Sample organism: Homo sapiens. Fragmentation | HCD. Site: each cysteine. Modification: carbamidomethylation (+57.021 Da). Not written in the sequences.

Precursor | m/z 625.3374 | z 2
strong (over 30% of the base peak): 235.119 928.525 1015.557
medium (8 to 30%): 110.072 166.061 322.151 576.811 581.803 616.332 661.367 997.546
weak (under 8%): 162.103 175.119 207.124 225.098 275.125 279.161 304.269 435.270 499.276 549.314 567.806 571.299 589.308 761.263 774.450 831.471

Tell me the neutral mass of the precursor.
From (m/z − 1.00728) × 2 we get 1248.660 Da.

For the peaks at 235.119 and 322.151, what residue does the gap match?
Observed difference: 87.032. Matching residue: serine (S). Residue mass: 87.032.

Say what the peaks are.
y(1) +R 175.12
y(3) +IF 435.27
y(5) +PE 661.37
y(6) +I 774.45
y(7) +G 831.47
y(8) +P 928.53
y(9) +S 1015.56
y(10)^2 +H 576.81
b(2) +PH 235.12
b(3) +S 322.15
b(6) +PGI 589.31
y(9)-H2O 997.55
y(9)-H2O^2 499.28
y(10)-H2O^2 567.81
b(6)-H2O 571.30
a(2) 207.12
precursor-H2O^2 616.33
int HS 225.10
imm(H) 110.07

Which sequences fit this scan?
  PHSPGIPEIFR [high]

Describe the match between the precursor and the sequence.
Error in ppm: -1.0 (calculated m/z 625.3380).

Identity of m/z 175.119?
The peak at m/z 175.119 is assigned to y(1), which represents the last residue (R), charge 1+.

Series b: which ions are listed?
b2, b3 and b6.

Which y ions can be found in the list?
y1, y3, y5, y6, y7, y8, y9 and y10.